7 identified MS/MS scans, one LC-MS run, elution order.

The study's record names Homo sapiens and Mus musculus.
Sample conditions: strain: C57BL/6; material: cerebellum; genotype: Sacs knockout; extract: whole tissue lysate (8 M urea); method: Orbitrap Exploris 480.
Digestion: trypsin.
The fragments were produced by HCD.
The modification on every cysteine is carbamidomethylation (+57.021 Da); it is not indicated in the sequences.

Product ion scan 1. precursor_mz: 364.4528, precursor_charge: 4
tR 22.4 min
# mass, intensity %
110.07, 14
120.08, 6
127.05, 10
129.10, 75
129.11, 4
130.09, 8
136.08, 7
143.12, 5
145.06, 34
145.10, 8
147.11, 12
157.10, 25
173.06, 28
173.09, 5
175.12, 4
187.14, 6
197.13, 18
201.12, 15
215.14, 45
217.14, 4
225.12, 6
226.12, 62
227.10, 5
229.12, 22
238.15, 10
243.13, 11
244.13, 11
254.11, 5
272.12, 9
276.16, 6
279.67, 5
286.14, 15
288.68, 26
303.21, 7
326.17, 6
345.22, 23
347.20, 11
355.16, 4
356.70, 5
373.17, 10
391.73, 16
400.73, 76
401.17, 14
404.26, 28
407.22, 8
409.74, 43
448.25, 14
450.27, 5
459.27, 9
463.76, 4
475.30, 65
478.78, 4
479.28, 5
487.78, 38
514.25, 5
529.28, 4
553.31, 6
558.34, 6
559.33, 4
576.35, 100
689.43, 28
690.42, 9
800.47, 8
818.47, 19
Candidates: {"AVAGVMITASHNRK": 0.90}
Peak labels: immonium H = 110.07, y1-H2O = 129.10, immonium R = 129.11, y1-NH3 = 130.09, a2 = 143.12, y1 = 147.11, y2 = 303.21, y6^2 = 356.70, y7^2 = 407.22, y8^2 = 463.76, b6 = 529.28

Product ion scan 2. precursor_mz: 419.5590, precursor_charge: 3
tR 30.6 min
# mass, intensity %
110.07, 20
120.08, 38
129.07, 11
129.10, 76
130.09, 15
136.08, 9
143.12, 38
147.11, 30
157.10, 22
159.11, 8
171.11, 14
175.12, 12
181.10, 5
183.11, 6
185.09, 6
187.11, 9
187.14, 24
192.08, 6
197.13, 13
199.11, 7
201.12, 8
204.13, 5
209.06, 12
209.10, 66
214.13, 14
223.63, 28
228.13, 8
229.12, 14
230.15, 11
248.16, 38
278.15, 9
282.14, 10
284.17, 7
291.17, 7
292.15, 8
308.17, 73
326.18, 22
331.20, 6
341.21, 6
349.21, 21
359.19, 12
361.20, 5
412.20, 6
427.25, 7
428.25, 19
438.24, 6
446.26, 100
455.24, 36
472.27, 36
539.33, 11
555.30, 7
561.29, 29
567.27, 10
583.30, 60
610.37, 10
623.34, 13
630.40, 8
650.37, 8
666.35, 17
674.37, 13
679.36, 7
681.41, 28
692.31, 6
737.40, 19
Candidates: {"AHVFQIDPTTK": 0.99}
Peak labels: immonium H = 110.07, immonium F = 120.08, y1-H2O = 129.10, y1-NH3 = 130.09, y1 = 147.11, int(PT-CO) = 171.11, int(PT-H2O) = 181.10, int(PT) = 199.11, int(ID-CO) = 201.12, b2 = 209.10, y4^2 = 223.63, int(ID) = 229.12, y2-H2O = 230.15, y2 = 248.16, b5^2 = 292.15, b3 = 308.17, y3-H2O = 331.20, y3 = 349.21, a4 = 427.25, y4-H2O = 428.25, y4 = 446.26, b4 = 455.24, a5 = 555.30, y5 = 561.29, b5 = 583.30, y6 = 674.37, b6-NH3 = 679.36

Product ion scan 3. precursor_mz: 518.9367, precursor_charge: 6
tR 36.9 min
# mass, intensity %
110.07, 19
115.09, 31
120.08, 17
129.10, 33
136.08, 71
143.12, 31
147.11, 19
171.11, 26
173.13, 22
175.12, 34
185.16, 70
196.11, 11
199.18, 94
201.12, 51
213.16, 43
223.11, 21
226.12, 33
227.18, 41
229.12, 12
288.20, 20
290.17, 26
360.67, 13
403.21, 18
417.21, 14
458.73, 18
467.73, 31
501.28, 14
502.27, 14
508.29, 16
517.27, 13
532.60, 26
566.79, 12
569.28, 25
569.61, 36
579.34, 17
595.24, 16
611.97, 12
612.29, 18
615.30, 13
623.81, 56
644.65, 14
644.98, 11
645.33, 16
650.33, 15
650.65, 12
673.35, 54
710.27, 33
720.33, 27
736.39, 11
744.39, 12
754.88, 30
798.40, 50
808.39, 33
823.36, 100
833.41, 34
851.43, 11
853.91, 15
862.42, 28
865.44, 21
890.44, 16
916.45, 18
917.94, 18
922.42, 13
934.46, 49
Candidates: {"ILPSYRDTITPQQSYVNMERHPAHVR": 0.90}
Peak labels: immonium H = 110.07, immonium Y = 136.08, y1 = 175.12, a2 = 199.18, b2 = 227.18, y5^2 = 290.17, y13^3 = 532.60, y9^2 = 566.79, y5 = 579.34, y10-NH3^2 = 615.30, y10^2 = 623.81, y16^3 = 650.33, y11^2 = 673.35, int(PSYRDT) = 720.33, y12^2 = 754.88, y13^2 = 798.40, y14-NH3^2 = 853.91, y14^2 = 862.42, y15-NH3^2 = 917.94

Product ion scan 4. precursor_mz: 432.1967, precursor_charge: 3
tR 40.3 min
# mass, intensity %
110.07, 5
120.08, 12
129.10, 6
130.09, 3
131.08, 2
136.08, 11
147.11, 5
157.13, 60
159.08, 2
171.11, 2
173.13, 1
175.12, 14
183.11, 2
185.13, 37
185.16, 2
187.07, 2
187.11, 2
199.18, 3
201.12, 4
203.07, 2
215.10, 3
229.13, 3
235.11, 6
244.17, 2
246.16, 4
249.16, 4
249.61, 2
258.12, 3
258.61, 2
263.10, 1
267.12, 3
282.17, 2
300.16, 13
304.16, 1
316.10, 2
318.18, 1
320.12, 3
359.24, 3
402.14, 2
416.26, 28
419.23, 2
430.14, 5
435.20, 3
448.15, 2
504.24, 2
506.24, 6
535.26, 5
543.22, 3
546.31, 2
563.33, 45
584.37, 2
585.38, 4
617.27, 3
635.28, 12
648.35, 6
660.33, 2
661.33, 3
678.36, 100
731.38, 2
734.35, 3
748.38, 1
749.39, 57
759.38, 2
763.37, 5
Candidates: {"EGM(+15.99)NIVEAMER": 0.90}
Peak labels: a2 = 159.08, y1 = 175.12, b2 = 187.07, y2 = 304.16, b3-H2O = 316.10, b4-H2O = 430.14, y3 = 435.20, b4 = 448.15, y4 = 506.24, b5-H2O = 543.22, y5-H2O = 617.27, y5 = 635.28, y6 = 734.35

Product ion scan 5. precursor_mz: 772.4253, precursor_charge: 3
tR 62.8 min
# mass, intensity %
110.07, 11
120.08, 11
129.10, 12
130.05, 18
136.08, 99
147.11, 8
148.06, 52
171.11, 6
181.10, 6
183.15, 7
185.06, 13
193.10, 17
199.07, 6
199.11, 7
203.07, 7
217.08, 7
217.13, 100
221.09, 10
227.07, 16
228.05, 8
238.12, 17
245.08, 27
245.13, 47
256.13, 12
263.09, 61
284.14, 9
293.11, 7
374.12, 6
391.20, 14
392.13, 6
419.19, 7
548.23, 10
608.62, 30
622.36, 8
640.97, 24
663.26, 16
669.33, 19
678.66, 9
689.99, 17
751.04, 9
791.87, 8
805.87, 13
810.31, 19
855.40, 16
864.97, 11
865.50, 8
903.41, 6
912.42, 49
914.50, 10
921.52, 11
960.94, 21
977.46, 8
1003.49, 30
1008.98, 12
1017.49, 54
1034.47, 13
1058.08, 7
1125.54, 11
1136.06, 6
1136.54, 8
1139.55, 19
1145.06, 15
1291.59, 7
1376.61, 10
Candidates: {"LSSSIVHEIDSILGNKPYSKK": 0.90}
Peak labels: immonium H = 110.07, y1-H2O = 129.10, immonium Y = 136.08, y1 = 147.11, y5 = 622.36, y15^2 = 864.97, y16^2 = 914.50, y8 = 921.52, y19^2 = 1058.08

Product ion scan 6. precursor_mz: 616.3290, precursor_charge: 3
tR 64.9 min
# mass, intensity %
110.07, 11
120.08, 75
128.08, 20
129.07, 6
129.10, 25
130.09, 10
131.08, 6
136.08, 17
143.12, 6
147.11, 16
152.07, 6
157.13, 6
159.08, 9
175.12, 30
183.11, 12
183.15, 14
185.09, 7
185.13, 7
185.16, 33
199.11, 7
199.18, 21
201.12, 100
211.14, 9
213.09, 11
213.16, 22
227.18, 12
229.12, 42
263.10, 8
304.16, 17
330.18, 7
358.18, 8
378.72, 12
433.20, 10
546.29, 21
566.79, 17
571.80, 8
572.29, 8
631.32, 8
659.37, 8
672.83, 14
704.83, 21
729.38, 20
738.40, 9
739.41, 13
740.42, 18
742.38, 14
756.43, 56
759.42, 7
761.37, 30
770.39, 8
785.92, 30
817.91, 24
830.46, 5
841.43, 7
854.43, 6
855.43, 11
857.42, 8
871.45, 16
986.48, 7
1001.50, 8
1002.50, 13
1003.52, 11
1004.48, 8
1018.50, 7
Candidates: {"LVILM(+15.99)EPFEDALRER": 0.99}
Peak labels: immonium F = 120.08, y1 = 175.12, a2 = 185.16, b2 = 213.16, y2 = 304.16, y9^2 = 566.79, y10^2 = 631.32, y11-CH4SO^2 = 672.83, y11^2 = 704.83, y12-CH4SO^2 = 729.38, y6-NH3 = 742.38, y6 = 759.42, y12^2 = 761.37, y13-CH4SO^2 = 785.92, y13^2 = 817.91, y8-NH3 = 1018.50

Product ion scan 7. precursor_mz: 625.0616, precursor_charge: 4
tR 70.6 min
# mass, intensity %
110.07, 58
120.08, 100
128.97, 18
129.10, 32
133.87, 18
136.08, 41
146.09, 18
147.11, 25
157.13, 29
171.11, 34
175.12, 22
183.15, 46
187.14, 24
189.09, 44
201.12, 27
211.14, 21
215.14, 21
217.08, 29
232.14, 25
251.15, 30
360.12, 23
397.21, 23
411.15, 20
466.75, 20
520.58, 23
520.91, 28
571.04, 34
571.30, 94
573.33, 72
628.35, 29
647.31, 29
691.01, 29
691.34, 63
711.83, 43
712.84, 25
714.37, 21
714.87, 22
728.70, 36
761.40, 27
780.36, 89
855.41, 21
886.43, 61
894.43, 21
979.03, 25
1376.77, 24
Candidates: {"DTPLDAIVIHEVYEEGAAARDGR": 0.90}
Peak labels: immonium H = 110.07, immonium Y = 136.08, y1 = 175.12, a2 = 189.09, b2 = 217.08, y2 = 232.14, int(PLDA) = 397.21, y14^3 = 520.58, y14^3+i = 520.91, y21^4 = 571.04, y12^2 = 647.31, y19^3 = 691.01, y19^3+i = 691.34, y13^2 = 711.83, y20^3 = 728.70, y14^2 = 780.36, y16^2 = 886.43